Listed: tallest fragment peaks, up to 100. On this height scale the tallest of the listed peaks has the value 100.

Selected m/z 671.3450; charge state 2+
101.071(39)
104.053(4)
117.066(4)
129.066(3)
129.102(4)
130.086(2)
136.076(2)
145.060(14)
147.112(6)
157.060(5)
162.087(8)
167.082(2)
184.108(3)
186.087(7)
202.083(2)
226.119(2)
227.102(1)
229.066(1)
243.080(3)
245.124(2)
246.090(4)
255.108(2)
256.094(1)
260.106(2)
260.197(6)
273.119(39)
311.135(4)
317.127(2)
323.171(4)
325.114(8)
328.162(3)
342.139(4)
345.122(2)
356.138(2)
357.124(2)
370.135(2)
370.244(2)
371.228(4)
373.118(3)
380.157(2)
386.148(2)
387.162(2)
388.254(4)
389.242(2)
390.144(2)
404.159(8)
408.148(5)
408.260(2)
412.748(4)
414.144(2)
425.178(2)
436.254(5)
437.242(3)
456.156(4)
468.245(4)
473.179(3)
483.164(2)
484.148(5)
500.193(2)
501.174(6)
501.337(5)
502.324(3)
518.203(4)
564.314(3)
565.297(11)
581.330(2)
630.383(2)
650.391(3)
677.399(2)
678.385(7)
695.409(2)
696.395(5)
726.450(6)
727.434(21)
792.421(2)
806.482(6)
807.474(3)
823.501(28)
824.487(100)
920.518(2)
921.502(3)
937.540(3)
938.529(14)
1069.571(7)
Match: SGQMNPPQ(+0.98)IQLK, 0.95
Mods: deamidation on Q8; Molecular formula: C57H96N16O19S; Matched intensity: 68%; Order not fixed by the main ion series: S1-G2
Peak annotations: 824.487: y7+ | 273.119: b3+ | 101.071: imm. Q | 727.434: y6+ | 145.060: b2+ | 938.529: y8+ | 565.297: internal PPQ(+0.98)IQ | 404.159: b4+ | 1069.571: y9+ | 678.385: internal PPQ(+0.98)IQL | 186.087: internal GQ | 147.112: y1+ | 501.174: b5-NH3+ | 260.197: y2+ | 501.337: y4+ | 129.102: y1-H2O+ | 371.228: y3-NH3+ | 412.748: y7++ | 468.245: internal PQ(+0.98)IQ | 388.254: y3+ | 246.090: internal MN | 518.203: b5+ | 104.053: imm. M | 117.066: a2+ | 437.242: internal PPQ(+0.98)I | 921.502: y8-NH3+ | 581.330: internal PQ(+0.98)IQL | 130.086: y1-NH3+ | 500.193: b5-H2O+ | 245.124: a3+ | 386.148: b4-H2O+ | 630.383: y5+ | 370.244: y3-H2O+ | 260.106: internal QM | 255.108: b3-H2O+ | 317.127: internal GQM | 227.102: internal PQ(+0.98) | 256.094: b3-NH3+

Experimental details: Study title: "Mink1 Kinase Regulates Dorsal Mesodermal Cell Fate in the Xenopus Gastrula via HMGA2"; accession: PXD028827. The sample comes from Xenopus tropicalis. Uninjected control and mink1 CRISPR (crispant) embryos were collected at gastrula stages 10, 11.5 and 12 (stage 12 crispants split into phenotypic and normal-looking embryos) for proteomics to find mink1 targets, each sample analysed as an enriched fraction and its flow-through. The sample: material: whole embryo lysate, soluble fraction; genotype: mink1 crispant; treatment: Cas9 with mink1 sgRNA injection; time: stage 12. These spectra were measured on LTQ Orbitrap Elite.